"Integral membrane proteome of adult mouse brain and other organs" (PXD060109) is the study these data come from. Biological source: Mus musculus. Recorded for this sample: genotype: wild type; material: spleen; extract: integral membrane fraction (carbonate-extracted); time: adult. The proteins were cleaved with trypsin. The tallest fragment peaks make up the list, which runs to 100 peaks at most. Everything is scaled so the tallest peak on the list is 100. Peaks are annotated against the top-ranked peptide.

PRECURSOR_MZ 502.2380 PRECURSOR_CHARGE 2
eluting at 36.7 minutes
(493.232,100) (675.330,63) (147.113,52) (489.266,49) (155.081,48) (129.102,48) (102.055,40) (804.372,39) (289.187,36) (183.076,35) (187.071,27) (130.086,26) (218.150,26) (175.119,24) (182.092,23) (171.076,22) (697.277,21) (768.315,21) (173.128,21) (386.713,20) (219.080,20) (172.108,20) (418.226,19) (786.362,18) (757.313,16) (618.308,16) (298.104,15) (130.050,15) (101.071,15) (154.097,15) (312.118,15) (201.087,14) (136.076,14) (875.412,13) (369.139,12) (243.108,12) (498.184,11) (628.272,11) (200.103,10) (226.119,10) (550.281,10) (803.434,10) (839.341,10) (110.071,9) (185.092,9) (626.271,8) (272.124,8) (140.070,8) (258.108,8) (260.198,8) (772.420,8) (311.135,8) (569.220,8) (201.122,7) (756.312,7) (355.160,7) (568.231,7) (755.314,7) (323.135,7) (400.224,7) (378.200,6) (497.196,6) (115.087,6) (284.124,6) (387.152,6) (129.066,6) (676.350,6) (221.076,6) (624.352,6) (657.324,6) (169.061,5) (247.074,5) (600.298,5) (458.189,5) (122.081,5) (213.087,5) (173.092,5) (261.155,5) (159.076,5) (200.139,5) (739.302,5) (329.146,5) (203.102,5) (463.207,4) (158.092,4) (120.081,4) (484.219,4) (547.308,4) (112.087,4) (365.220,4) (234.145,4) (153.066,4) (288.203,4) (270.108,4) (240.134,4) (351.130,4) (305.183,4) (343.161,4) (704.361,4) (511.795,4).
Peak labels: y1 +K 147.113; y2 +A 218.150; y3 +A 289.187; y4 +E 418.226; y5 +A 489.266; y6 +E 618.308; y7 +G 675.330; y8 +E 804.372; y9 +A 875.412; b2 +QA 200.103; b3 +E 329.146; y1-H2O 129.102; y1-NH3 130.086; y2-H2O 200.139; y2-NH3 201.122; y6-H2O 600.298; y7-H2O 657.324; y8-H2O 786.362; b2-H2O 182.092; b2-NH3 183.076; b3-H2O 311.135; b3-NH3 312.118; b4-NH3 369.139; b5-H2O 497.196; b5-NH3 498.184; b6-H2O 568.231; b6-NH3 569.220; b7-H2O 697.277; b8-H2O 768.315; a1 101.071; a2 172.108; precursor-H2O(2+) 493.232; internal EG-CO 159.076; internal EG-H2O 169.061; internal AE-CO 173.092; internal EG 187.071; internal AE 201.087; internal AEG 258.108; internal AEA 272.124; internal AEAA 343.161; internal AEGE 387.152; E immonium 102.055
Ranking:
1. QAEGEAEAAK (99%)
Explained intensity: 63%
Bond coverage: 9 of 9
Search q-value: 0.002
Species: Mus musculus